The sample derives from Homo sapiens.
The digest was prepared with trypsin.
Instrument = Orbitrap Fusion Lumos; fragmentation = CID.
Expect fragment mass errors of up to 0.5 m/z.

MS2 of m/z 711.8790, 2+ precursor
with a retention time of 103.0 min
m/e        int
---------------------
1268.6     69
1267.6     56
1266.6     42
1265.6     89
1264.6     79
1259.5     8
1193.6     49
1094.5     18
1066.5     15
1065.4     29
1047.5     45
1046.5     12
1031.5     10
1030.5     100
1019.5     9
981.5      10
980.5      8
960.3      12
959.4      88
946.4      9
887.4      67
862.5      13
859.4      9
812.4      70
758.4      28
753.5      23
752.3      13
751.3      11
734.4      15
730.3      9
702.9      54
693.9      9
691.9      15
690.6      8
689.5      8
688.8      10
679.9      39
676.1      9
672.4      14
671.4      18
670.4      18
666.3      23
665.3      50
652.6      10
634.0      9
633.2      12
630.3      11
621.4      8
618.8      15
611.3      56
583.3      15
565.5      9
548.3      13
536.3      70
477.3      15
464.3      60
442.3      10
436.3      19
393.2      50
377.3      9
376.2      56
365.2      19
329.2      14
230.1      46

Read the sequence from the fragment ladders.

The precursor, m/z 711.8790 with charge state 2+, has neutral mass 1421.743 Da.

With water plus a proton (19.018) as the starting point, the y ladder from the C-terminus reads:
y1 376.2: +357.2 = K(+229.16)
y2 536.3: +160.1 = C(+57.02)
y3 665.3: +129.0 = E
y4 812.4: +147.1 = F
y5 959.4: +147.0 = F
y6 1030.5: +71.1 = A
From the last y ion up to MH+: 392.3 = Y with the terminal +229.16

From the N-terminus, the b series, with one proton (1.007) as its origin:
b1 393.2: +392.2 = Y with the terminal +229.16
b2 464.3: +71.1 = A
b3 611.3: +147.0 = F
b4 758.4: +147.1 = F
b5 887.4: +129.0 = E
b6 1047.5: +160.1 = C(+57.02)
Last b -> MH+ - H2O (whole peptide): 357.2 = K(+229.16)

We match the spectrum to [+229.1629]-YAFFEC[+57.0215]K[+229.1629], calculated mass 1421.742 Da.

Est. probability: 99%
Annotated peaks: {"365.2": "a1", "376.2": "y1", "377.3": "y1 isotope", "393.2": "b1", "436.3": "a2", "464.3": "b2", "536.3": "y2", "583.3": "a3", "611.3": "b3", "665.3": "y3", "666.3": "y3 isotope", "702.9": "p-H2O++", "730.3": "a4", "758.4": "b4", "812.4": "y4", "859.4": "a5", "887.4": "b5", "959.4": "y5", "960.3": "y5 isotope", "1019.5": "a6", "1030.5": "y6", "1031.5": "y6 isotope", "1047.5": "b6"}